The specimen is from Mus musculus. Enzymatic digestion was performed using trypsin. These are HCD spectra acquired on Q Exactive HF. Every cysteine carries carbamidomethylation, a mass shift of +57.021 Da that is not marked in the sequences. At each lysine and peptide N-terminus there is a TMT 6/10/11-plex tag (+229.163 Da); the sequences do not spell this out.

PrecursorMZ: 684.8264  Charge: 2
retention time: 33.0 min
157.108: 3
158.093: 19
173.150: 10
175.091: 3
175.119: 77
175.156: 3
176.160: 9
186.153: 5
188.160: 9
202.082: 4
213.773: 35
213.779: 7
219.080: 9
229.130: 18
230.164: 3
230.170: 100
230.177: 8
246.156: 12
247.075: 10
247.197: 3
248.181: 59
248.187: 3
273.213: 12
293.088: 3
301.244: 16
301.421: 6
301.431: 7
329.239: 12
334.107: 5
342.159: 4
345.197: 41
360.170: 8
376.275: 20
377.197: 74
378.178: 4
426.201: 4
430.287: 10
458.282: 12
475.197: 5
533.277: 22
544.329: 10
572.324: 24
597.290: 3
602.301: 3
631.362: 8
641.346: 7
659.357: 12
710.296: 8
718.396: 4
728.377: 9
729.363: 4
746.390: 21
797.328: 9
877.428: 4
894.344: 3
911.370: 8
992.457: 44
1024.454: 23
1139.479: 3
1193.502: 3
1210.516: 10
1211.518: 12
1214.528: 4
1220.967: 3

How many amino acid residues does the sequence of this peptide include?
10 residues long.

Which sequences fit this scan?
DLNSSMDMAR 99%

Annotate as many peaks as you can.
y1-H2O = 157.108, y1-NH3 = 158.093, y1 = 175.119, internal NS = 202.082, internal SM = 219.080, y2-NH3 = 229.130, whole tag = 230.170, y2 = 246.156, internal MD = 247.075, internal SMD = 334.107, b1 = 345.197, y3-NH3 = 360.170, y3 = 377.197, a2 = 430.287, b2 = 458.282, y4-NH3 = 475.197, a3 = 544.329, b3 = 572.324, a4 = 631.362, b4-H2O = 641.346, b4 = 659.357, y6 = 710.296, a5 = 718.396, b5-H2O = 728.377, b5-NH3 = 729.363, b5 = 746.390, y7 = 797.328, b6 = 877.428, y8-NH3 = 894.344, y8 = 911.370, b7 = 992.457, y9 = 1024.454

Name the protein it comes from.
Synaptic Ras GTPase activating protein 1 homolog (rat) (Syngap1, A0A0J9YUM2), residues 762 to 771.

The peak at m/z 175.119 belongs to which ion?
For m/z 175.119, the assignment is y1: the last residue (R), charge 1+.

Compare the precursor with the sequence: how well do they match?
The calculated value is m/z 684.8261, and the resulting error is +0.5 ppm.